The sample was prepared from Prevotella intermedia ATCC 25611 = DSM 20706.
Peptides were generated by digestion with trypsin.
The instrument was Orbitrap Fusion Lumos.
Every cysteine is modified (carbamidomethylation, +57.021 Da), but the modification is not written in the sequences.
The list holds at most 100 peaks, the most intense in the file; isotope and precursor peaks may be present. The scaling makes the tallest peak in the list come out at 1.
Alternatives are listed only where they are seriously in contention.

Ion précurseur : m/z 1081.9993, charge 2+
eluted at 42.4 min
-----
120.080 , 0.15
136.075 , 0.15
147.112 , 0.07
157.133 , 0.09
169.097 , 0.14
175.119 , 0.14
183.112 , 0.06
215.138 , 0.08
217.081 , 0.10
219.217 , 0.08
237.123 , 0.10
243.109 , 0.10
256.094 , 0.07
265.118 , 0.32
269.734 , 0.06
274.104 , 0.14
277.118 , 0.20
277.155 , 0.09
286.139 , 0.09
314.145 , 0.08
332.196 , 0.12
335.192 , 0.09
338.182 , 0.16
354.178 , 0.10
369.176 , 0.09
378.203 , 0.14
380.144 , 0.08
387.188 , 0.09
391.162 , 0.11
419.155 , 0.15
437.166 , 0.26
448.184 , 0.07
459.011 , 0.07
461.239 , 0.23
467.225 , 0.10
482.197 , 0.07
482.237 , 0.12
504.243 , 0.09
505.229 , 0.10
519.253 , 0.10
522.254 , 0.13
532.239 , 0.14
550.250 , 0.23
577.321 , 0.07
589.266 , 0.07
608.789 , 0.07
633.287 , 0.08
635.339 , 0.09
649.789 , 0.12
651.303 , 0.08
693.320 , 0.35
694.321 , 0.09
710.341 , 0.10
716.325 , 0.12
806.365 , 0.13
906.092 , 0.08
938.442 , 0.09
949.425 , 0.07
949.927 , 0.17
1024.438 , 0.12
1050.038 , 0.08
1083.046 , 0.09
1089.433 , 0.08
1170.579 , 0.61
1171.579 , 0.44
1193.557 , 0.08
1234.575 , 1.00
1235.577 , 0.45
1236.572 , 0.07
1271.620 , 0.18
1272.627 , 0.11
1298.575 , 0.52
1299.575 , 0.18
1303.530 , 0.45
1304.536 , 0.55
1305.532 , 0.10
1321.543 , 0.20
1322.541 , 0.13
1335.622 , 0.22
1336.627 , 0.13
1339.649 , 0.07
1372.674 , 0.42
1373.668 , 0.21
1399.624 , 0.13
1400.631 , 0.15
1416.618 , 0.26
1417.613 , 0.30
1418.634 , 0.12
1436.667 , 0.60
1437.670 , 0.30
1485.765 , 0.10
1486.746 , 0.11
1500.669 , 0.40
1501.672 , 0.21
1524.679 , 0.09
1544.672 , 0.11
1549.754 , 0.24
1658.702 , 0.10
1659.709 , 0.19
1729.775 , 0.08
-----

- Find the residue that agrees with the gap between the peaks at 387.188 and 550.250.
  The gap amounts to 163.062; the matching residue is tyrosine (Y) at residue mass 163.063.

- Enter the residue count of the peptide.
  Number of residues: 18.

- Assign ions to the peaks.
  1234.575 y(10)-CH4SO+ | 1436.667 y(12)-CH4SO+ | 1298.575 y(10)+ | 1235.577 y(10)-CH4SO+ isotope | 1500.669 y(12)+ | 693.320 y(5)+ | 1437.670 y(12)-CH4SO+ isotope | 1549.754 y(13)-CH4SO+ | 550.250 b(5)+ | 1335.622 y(11)-CH4SO+ | 1501.672 y(12)+ isotope | 1299.575 y(10)+ isotope | 338.182 y(2)+ | 136.075 imm(Y) | 1400.631 y(11)+ isotope | 532.239 b(5)-H2O+ | 175.119 y(1)+ | 522.254 a(5)+ | 1336.627 y(11)-CH4SO+ isotope | 1399.624 y(11)+ | 1024.438 y(8)-CH4SO+ | 649.789 y(10)++ | 467.225 y(3)+ | 387.188 b(4)+ | 286.139 b(3)+ | 369.176 b(4)-H2O+ | 694.321 y(5)+ isotope | 1236.572 y(10)-CH4SO+ 2nd isotope

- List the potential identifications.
  IGDTYITTPIM(+15.99)M(+15.99)TPEEYR
How sure: 99%
Likely co-fragmented peptide: AIFEIDSETM(+15.99)AGSSEEISTK [z=2] - 147.112 y(1)+ | 332.196 b(3)+ | 335.192 y(3)+ | 461.239 b(4)+ | 577.321 y(5)+